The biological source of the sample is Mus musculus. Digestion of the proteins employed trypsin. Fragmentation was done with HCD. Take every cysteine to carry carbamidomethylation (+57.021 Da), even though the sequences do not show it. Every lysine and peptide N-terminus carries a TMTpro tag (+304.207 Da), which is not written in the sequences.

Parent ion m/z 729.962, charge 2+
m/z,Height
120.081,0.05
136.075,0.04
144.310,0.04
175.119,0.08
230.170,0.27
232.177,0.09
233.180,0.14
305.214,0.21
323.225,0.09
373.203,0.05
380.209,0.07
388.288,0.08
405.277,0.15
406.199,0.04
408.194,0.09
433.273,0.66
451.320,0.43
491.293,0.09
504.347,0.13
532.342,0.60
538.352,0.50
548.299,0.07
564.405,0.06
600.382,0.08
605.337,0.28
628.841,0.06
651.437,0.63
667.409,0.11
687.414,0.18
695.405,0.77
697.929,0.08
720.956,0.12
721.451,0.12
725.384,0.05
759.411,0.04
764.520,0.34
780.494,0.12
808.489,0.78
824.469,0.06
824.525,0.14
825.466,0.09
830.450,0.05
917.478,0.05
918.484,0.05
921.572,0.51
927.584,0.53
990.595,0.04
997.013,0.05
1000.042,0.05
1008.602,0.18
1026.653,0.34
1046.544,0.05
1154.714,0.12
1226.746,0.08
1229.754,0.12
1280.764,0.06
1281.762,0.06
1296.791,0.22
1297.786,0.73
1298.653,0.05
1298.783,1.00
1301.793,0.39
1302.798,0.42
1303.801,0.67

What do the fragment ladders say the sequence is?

From precursor m/z 729.962 and charge 2+, the neutral mass comes to 1457.909 Da.

Reading the y ions from the C-terminus, with water plus a proton (19.018) as the start:
y1 451.320: +432.302 = K(+304.21)
y2 538.352: +87.032 = S
y3 651.437: +113.085 = L/I
y4 764.520: +113.083 = L/I
y5 927.584: +163.064 = Y
y6 1026.653: +99.069 = V
From the last y ion up to MH+: 432.26 = Q with the terminal +304.21

Start at 1.007 (a proton) and follow the b series from the N-terminus:
b1 433.273: +432.266 = Q with the terminal +304.21
b2 532.342: +99.069 = V
b3 695.405: +163.063 = Y
b4 808.489: +113.084 = L/I
b5 921.572: +113.083 = L/I
b6 1008.602: +87.030 = S
Remaining mass between the last b ion and MH+ - H2O: 432.30 = K(+304.21)

The peptide QVYILSK is the match, with a theoretical mass of 1457.910 Da. The ladders do not distinguish L from I.

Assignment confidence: firm
Ions assigned: 451.320 [y1] | 538.352 [y2] | 651.437 [y3] | 764.520 [y4] | 927.584 [y5] | 1026.653 [y6] | 433.273 [b1] | 532.342 [b2] | 695.405 [b3] | 808.489 [b4] | 921.572 [b5] | 1008.602 [b6] | 990.595 [b6-H2O] | 405.277 [a1] | 504.347 [a2] | 667.409 [a3] | 780.494 [a4] | 720.956 [p-H2O 2+] | 721.451 [p-NH3 2+] | 136.075 [Y immonium] | 305.214 [cleaved tag]